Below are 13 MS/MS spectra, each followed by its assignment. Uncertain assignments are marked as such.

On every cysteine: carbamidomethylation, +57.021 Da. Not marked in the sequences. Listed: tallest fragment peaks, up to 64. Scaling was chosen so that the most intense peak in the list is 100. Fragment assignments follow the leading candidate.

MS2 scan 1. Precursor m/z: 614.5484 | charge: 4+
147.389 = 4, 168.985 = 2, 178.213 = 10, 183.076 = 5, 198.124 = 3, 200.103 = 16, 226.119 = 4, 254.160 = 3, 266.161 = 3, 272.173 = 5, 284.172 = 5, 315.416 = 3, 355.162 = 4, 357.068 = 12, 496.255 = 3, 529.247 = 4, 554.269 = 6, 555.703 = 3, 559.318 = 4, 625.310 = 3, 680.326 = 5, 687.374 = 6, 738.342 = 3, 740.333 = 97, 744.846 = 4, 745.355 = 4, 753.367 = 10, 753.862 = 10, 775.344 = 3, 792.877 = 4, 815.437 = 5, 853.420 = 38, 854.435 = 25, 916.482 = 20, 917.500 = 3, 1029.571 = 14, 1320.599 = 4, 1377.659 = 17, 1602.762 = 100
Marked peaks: 284.172 is y2 +HK | 854.435 is y8 | 496.255 is y9^2+ +H | 1377.659 is y13 | 753.367 is y14^2+ +Q | 1602.762 is y15 +P | 254.160 is b2 +RP | 554.269 is b5 +GDQ | 625.310 is b6 +A | 740.333 is b7 +D | 853.420 is b8 +L | 266.161 is y2-H2O | 680.326 is y13-H2O^2+ | 744.846 is y14-NH3^2+ | 792.877 is y15-H2O^2+ | 198.124 is internal PQ-CO | 200.103 is internal QA | 226.119 is internal PQ | 355.162 is internal PQE | 753.862 is y14^2+ isotope
Shortlist:
  RPGDQADLPQEAADHAGNTVQHK (confidence 90%)

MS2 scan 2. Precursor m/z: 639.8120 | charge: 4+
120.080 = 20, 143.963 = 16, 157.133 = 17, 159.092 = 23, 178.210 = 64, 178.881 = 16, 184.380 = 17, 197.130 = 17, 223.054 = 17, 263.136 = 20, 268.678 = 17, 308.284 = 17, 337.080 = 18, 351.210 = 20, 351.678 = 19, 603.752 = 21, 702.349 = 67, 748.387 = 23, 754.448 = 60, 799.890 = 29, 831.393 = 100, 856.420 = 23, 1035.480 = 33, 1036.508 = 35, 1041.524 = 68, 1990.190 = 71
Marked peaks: 702.349 is y5 | 351.678 is y5^2+ | 831.393 is y6 +E | 1041.524 is y8 +PL | 799.890 is y13^2+ | 856.420 is y14^2+ +L | 1035.480 is y17^2+ +GDW | 120.080 is imm F | 159.092 is imm W
Shortlist:
  SSQLAGDWLGKEDQPLEGFHWR (confidence 90%)

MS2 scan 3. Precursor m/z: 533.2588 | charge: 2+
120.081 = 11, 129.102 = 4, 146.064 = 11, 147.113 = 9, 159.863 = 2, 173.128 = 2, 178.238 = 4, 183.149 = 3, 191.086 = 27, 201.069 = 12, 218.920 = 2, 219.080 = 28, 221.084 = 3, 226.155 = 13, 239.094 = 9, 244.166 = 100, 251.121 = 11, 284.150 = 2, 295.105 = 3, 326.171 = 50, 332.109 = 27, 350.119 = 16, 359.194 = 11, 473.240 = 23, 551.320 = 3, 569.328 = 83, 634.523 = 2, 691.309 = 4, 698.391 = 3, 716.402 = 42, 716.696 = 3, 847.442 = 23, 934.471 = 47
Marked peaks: 147.113 is y1 +K | 244.166 is y2 +P | 359.194 is y3 +D | 569.328 is y5 +PI | 716.402 is y6 +F | 847.442 is y7 +M | 934.471 is y8 +S | 219.080 is b2 +MS | 350.119 is b3 +M | 129.102 is y1-H2O | 226.155 is y2-H2O | 551.320 is y5-H2O | 698.391 is y6-H2O | 201.069 is b2-H2O | 332.109 is b3-H2O | 191.086 is a2 | 326.171 is internal PID | 473.240 is internal FPID | 120.081 is imm F
Shortlist:
  MSMFPIDPK (confidence 99%)

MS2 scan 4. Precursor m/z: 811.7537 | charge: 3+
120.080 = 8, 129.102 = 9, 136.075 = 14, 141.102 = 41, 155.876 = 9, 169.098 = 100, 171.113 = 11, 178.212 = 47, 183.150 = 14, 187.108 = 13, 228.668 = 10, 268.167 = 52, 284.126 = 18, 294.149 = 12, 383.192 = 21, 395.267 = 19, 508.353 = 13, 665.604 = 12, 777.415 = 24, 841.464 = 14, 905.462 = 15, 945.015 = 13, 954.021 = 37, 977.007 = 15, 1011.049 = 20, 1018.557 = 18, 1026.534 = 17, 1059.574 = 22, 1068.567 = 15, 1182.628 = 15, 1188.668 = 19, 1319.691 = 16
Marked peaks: 294.149 is y2 +M(ox)K | 1068.567 is y9 | 1182.628 is y10 +N | 1319.691 is y11 +H | 905.462 is y15^2+ | 383.192 is b4 | 129.102 is y1-H2O | 187.108 is a2 | 120.080 is imm F | 136.075 is imm Y
Shortlist:
  VDPAVAAYVDIHNTLVNSLFM(ox)K (confidence 90%)

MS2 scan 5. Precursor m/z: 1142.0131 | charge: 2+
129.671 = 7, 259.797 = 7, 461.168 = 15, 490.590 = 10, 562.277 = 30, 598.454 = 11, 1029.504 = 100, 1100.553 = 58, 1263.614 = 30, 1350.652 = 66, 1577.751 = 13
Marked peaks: 562.277 is y4 | 1029.504 is y9 | 1100.553 is y10 +A | 1263.614 is y11 +Y | 1350.652 is y12 +S | 1577.751 is y14 +NL | 461.168 is b4
Shortlist:
  DVMDMNNLSYAPAALDMQQR (confidence 90%)

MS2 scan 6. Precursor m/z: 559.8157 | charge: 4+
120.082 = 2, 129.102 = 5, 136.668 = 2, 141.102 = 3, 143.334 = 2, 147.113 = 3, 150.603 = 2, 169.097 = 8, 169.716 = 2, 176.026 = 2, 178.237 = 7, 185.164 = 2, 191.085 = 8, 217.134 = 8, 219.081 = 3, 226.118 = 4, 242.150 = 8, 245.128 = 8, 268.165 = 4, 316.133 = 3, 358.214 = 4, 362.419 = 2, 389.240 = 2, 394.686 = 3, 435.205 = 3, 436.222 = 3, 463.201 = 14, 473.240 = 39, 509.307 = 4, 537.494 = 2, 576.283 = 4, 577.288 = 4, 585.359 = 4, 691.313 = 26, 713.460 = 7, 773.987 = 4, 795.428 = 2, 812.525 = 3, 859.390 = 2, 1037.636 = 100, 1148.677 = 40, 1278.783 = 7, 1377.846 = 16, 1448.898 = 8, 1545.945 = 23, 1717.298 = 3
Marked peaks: 147.113 is y1 +K | 389.240 is y3 +LE | 585.359 is y5 +PV | 713.460 is y6 +K | 812.525 is y7 +V | 1037.636 is y9 +PQ | 1278.783 is y11 +IQ | 1377.846 is y12 +V | 1448.898 is y13 +A | 1545.945 is y14 +P | 219.081 is b2 +M(ox)A | 316.133 is b3 +P | 463.201 is b4 +F | 576.283 is b5 +L | 691.313 is b6 +D | 859.390 is b8 +PA | 129.102 is y1-H2O | 1148.677 is y10-NH3 | 191.085 is a2 | 435.205 is a4 | 141.102 is internal AP-CO | 169.097 is internal AP | 217.134 is internal PF-CO | 226.118 is internal QP | 242.150 is internal IQ | 245.128 is internal PF | 268.165 is internal PAV | 358.214 is internal PFL | 473.240 is internal PFLD | 509.307 is internal PAVIQ | 120.082 is imm F
Shortlist:
  M(ox)APFLDPAVIQPQVKPVLEK (confidence 99%)

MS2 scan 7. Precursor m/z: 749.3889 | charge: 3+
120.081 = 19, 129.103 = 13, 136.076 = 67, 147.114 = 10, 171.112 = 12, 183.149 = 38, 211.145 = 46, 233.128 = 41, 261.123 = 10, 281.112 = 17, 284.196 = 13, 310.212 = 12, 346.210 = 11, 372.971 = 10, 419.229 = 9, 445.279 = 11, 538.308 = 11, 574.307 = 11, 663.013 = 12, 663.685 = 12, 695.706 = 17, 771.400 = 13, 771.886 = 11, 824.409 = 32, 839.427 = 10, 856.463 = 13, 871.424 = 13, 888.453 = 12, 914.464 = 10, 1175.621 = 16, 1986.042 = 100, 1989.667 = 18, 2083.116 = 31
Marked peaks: 147.114 is y1 +K | 346.210 is y3 +AQ | 445.279 is y4 +V | 824.409 is y7 +SYE | 1175.621 is y10 +THL | 888.453 is y15^2+ | 1986.042 is y17 +PL | 2083.116 is y18 +P | 261.123 is b2 +YP | 129.103 is y1-H2O | 233.128 is a2 | 171.112 is internal VA | 183.149 is internal PL-CO | 211.145 is internal PL | 310.212 is internal PLV | 538.308 is internal PPLVM | 136.076 is imm Y
Shortlist:
  YPPLVMQEITHLSYEVAQK (confidence 90%)

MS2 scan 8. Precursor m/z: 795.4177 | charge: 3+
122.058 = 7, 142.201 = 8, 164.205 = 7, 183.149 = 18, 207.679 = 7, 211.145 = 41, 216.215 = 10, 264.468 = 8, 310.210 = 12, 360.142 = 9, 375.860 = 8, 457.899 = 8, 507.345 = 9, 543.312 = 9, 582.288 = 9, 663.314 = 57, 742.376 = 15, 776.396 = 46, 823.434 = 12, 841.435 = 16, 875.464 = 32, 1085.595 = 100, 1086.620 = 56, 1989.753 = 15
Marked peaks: 663.314 is y6 | 776.396 is y7 +I | 875.464 is y8 +V | 1085.595 is y10 +PI | 543.312 is y10^2+ | 742.376 is b7 | 841.435 is b8 +V | 582.288 is b5-H2O | 823.434 is b8-H2O | 183.149 is internal PI-CO | 211.145 is internal PI | 310.210 is internal VPI | 360.142 is internal TEE
Shortlist:
  ELQQTAAVTEEVPIVIGGECIK (confidence 90%)

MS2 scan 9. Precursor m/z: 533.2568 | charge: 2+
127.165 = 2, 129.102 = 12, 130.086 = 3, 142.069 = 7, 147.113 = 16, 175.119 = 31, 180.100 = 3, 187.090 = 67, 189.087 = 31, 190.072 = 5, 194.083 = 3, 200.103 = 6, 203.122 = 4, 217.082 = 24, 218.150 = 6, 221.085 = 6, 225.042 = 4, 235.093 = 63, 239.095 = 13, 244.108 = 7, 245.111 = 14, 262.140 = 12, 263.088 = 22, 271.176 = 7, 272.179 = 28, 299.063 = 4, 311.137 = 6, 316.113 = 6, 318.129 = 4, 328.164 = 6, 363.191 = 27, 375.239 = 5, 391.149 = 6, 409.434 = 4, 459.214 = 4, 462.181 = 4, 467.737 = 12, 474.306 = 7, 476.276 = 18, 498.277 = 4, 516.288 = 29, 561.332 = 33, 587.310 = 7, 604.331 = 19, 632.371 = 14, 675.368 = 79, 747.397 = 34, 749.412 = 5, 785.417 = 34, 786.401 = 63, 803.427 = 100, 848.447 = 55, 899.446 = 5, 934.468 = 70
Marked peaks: 147.113 is y1 +K | 262.140 is y2 +D | 363.191 is y3 +T | 476.276 is y4 +I | 604.331 is y5 +Q | 675.368 is y6 +A | 803.427 is y7 +Q | 934.468 is y8 +M | 467.737 is y8^2+ | 263.088 is b2 +MM | 391.149 is b3 +Q | 462.181 is b4 +A | 129.102 is y1-H2O | 130.086 is y1-NH3 | 245.111 is y2-NH3 | 587.310 is y5-NH3 | 785.417 is y7-H2O | 786.401 is y7-NH3 | 235.093 is a2 | 189.087 is internal TD-CO | 200.103 is internal QA | 217.082 is internal TD | 328.164 is internal QAQ
Shortlist:
  MMQAQITDK (confidence 99%)

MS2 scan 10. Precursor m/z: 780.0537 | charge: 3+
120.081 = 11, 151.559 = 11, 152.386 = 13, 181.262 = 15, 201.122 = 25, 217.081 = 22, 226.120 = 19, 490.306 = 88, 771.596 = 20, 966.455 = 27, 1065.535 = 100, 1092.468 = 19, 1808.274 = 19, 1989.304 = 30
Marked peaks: 490.306 is y4 | 966.455 is y8 | 1065.535 is y9 +V | 217.081 is b2 +TD | 201.122 is internal TV | 120.081 is imm F
Shortlist:
  TDDTVIATAATNVVEDTMPFVK (confidence 60%)
  anything else (confidence 40%)

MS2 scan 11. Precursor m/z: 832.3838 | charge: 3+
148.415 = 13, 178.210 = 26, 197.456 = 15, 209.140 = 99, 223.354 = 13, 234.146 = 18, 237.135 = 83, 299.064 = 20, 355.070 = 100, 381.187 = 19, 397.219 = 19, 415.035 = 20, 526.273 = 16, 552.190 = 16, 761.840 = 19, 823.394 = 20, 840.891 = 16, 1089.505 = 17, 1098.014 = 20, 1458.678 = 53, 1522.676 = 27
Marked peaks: 234.146 is y2 +SK | 1522.676 is y14 | 761.840 is y14^2+ | 237.135 is b2 +HV | 1458.678 is y14-CH4SO | 209.140 is a2
Shortlist:
  HVSFASDTKPGTEGEQSENLM(ox)SK (confidence 60%)
  anything else (confidence 40%)

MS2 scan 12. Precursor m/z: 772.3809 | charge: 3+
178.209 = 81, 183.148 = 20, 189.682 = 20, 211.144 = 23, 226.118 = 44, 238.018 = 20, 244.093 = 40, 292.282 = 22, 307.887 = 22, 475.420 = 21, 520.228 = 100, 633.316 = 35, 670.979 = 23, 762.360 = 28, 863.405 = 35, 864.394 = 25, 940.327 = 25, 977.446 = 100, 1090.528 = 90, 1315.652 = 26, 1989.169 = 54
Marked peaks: 520.228 is y4 | 633.316 is y5 +I | 762.360 is y6 +E | 863.405 is y7 +T | 977.446 is y8 +N | 1090.528 is y9 +I | 1315.652 is y11 +PQ | 244.093 is b2 +EN | 183.148 is internal LP-CO | 211.144 is internal LP | 226.118 is internal PQ
Shortlist:
  ENIDQISSLPQINTEIGQCR (confidence 90%)

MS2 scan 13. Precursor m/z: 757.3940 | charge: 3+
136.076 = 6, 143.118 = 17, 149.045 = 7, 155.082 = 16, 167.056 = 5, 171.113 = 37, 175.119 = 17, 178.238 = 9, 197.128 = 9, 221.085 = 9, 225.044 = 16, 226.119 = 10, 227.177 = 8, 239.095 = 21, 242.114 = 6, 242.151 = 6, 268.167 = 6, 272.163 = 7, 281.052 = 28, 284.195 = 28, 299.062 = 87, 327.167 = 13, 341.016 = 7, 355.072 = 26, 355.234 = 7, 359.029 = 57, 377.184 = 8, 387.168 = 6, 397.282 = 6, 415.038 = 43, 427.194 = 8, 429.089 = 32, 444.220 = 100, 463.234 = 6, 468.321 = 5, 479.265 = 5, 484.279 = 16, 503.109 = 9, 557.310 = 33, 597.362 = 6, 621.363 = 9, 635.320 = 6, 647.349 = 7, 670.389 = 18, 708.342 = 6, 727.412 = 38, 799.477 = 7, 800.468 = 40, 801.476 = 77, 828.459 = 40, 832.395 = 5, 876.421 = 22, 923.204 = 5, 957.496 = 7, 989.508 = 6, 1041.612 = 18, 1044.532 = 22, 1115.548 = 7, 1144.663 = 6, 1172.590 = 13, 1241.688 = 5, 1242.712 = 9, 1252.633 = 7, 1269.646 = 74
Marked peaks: 175.119 is y1 +R | 444.220 is y4 +PGD | 557.310 is y5 +L | 670.389 is y6 +L | 727.412 is y7 +G | 828.459 is y8 +T | 957.496 is y9 +E | 1044.532 is y10 +S | 1172.590 is y12 +GA | 1269.646 is y13 +P | 635.320 is y13^2+ | 171.113 is b2 +AV | 284.195 is b3 +I | 397.282 is b4 +L | 468.321 is b5 +A | 597.362 is b6 +E | 427.194 is y4-NH3 | 708.342 is y14-NH3^2+ | 143.118 is a2 | 155.082 is internal PG | 226.119 is internal PGA | 227.177 is internal IL | 242.114 is internal PGS | 268.167 is internal LPG | 272.163 is internal TGL | 136.076 is imm Y
Shortlist:
  AVILAEPGSYPGASETGLLPGDR (confidence 99%)

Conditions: The study covers Spodoptera frugiperda and Trichoplusia ni. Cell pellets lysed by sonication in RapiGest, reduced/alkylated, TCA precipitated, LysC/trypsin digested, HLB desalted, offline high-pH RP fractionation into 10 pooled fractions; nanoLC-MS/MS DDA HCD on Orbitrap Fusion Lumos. Proteins were proteolysed with trypsin. Charge deconvolution was applied to those fragments whose charge was readable.